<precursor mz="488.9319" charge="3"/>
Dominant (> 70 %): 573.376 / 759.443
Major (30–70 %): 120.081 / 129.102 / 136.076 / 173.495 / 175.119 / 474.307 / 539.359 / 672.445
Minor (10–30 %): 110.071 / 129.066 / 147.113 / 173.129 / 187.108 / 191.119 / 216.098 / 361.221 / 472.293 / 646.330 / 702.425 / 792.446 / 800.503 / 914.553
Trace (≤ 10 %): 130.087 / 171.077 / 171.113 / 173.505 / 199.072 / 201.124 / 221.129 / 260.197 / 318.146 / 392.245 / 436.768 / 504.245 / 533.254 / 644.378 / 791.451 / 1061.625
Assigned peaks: [(175.12, "y1"), (361.22, "y2"), (474.31, "y3"), (573.38, "y4"), (672.45, "y5"), (800.50, "y6"), (914.55, "y7"), (1061.63, "y8"), (216.10, "b2"), (392.25, "y6-NH3++"), (199.07, "b2-NH3"), (120.08, "immonium F")]
Putative IDs:
* TNSTFNQVVLK(+58.01)R (0.75)
Observed mass: 1463.774 Da

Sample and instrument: The biological source of the sample is Homo sapiens. Experimental condition: material: immortalized podocytes, streptavidin pulldown; treatment: BioID bait Cdc42; genotype: wild type. The proteins had been digested by trypsin. Measurements were performed with Orbitrap Fusion as the instrument.